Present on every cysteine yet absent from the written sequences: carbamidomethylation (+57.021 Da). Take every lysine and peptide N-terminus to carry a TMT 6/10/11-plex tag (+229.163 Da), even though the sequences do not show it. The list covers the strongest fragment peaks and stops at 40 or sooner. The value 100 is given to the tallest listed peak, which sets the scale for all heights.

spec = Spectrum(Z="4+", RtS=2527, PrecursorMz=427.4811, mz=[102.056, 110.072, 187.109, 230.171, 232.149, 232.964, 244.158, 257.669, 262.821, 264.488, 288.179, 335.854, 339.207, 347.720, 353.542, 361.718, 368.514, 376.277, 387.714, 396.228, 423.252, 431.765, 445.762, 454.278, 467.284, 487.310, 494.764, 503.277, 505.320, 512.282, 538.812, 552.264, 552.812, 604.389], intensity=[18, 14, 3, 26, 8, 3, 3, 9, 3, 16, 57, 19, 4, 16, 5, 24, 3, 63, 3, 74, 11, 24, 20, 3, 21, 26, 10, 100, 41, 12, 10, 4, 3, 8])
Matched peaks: 376.277 y1 +K; 505.320 y2 +E; 604.389 y3 +V; 257.669 b2++ +QR; 361.718 b4++ +AH; 552.264 b7++ +S[Phospho]VD; 368.514 b7+++; 487.310 y2-H2O; 244.158 y2-H2O++; 396.228 b5-H3PO4++; 445.762 b6-H3PO4++; 503.277 b7-H3PO4++; 552.812 b8-H3PO4++; 102.056 Imm-E; 110.072 Imm-H; 230.171 whole tag
Likeliest peptide: QRAHS[Phospho]VDVEK (0.99)
Modifications: phosphorylation on S5
Calculated monoisotopic mass: 1705.8918 Da
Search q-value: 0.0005
Source protein: Centriole, cilia and spindle-associated protein (Ccsap, Q8QZT2)
Position in protein: 218-227

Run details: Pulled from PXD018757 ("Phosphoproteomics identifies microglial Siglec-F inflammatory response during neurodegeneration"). The biological material was derived from Mus musculus. Conditions of this sample: method: TMT labelled, phosphopeptide enrichment, LC-MS/MS. The protease here was trypsin. Dissociation method: HCD.